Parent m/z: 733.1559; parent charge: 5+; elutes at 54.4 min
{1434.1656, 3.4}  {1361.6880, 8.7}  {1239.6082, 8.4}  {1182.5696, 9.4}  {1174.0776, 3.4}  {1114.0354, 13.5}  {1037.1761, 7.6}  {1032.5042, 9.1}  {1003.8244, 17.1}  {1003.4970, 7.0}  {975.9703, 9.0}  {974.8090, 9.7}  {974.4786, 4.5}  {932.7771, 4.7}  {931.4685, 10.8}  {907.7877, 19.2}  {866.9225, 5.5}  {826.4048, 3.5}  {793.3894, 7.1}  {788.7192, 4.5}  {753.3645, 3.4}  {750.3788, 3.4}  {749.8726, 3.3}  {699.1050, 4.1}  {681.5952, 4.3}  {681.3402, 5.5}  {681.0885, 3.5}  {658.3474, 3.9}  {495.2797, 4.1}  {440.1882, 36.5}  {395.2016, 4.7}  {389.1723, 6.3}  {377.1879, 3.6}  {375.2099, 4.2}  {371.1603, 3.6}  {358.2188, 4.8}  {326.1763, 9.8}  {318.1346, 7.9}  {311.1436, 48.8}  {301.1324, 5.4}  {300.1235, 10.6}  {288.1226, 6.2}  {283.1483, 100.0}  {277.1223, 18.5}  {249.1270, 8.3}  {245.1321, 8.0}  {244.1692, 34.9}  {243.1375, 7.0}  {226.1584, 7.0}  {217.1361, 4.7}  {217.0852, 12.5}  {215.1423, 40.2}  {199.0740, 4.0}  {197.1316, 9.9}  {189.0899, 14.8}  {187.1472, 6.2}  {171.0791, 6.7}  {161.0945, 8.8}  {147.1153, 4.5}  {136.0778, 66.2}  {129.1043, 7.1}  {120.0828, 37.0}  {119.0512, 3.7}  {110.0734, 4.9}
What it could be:
- YFEITSEAPFLHYLSMFSSKESQRGMGYMPK	0.99
Modifications: none; Chemical formula: C167H245N39O48S3; Mass error: +9.3 ppm; Intensity explained: 90%; Species: Homo sapiens; Measured neutral mass: 3660.743 Da; Residues the ladder does not order: Y1-F2, P9-F10, S15-M16, S19-Y28
Matched peaks: [(283.15, "a2"), (136.08, "immonium Y"), (311.14, "b2"), (215.14, "internal IT"), (120.08, "immonium F"), (440.19, "b3"), (244.17, "y2"), (907.79, "y23+++"), (277.12, "internal FE"), (1003.82, "y26+++ 13C"), (189.09, "internal TS"), (1114.04, "y19++"), (217.09, "internal SE"), (931.47, "y24+++"), (300.12, "internal TSE-H2O"), (197.13, "internal IT-H2O"), (974.81, "y25+++ 13C"), (1182.57, "y20++"), (1032.50, "y18++"), (975.97, "y17++"), (161.09, "internal TS-CO"), (249.13, "internal FE-CO"), (245.13, "internal PF"), (318.13, "internal TSE"), (1037.18, "y27+++"), (793.39, "y14++"), (129.10, "y1-H2O"), (226.16, "y2-H2O"), (1003.50, "y26+++"), (243.14, "internal EI"), (171.08, "internal TS-H2O"), (389.17, "internal TSEA"), (288.12, "internal SEA"), (187.15, "internal IT-CO"), (866.92, "y15++"), (301.13, "internal HY"), (110.07, "immonium H"), (358.22, "internal PFL"), (217.14, "internal PF-CO"), (788.72, "y20+++"), (974.48, "y25+++"), (147.12, "y1"), (375.21, "y3"), (495.28, "internal PFLH"), (199.07, "internal SE-H2O"), (658.35, "internal PFLHY"), (826.40, "y21+++"), (750.38, "y13++ 13C"), (749.87, "y13++")]

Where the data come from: Organism: Homo sapiens. Protease for the digest: trypsin. For these spectra the fragmentation method was HCD.